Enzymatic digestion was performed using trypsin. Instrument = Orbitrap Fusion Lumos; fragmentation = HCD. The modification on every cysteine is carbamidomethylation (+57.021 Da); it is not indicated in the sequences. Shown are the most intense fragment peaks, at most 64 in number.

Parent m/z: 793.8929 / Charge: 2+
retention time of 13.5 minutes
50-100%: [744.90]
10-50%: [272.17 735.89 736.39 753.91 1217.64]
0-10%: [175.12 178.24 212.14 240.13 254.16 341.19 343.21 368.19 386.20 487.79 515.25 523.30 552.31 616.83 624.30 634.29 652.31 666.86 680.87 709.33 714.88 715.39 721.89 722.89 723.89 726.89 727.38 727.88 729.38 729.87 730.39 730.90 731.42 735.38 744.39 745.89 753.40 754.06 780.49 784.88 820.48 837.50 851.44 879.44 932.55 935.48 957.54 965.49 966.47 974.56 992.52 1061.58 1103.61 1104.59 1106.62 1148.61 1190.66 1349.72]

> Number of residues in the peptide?
Length: 14 residues.

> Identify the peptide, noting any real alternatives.
GAKEEHGGLIRS(ph)PR [almost certain]

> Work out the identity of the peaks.
175.12  y1
272.17  y2
935.48  y8
729.87  y12++
386.20  b4
515.25  b5
652.31  b6
709.33  b7
879.44  b9
992.52  b10
1148.61  b11
254.16  y2-H2O
341.19  y3-H3PO4
780.49  y7-H3PO4
837.50  y8-H3PO4
974.56  y9-H3PO4
487.79  y9-H3PO4++
1103.61  y10-H3PO4
552.31  y10-H3PO4++
616.83  y11-H3PO4++
680.87  y12-H3PO4++
240.13  b3-NH3
368.19  b4-H2O
634.29  b6-H2O
1217.64  b12-H3PO4
851.44  a9
744.90  precursor-H3PO4++
784.88  precursor-H2O++

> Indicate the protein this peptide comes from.
Splicing factor U2AF 65 kDa subunit (U2af2, P26369), residues 68 to 81.

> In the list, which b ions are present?
b4, b5, b6, b7, b9, b10 and b11.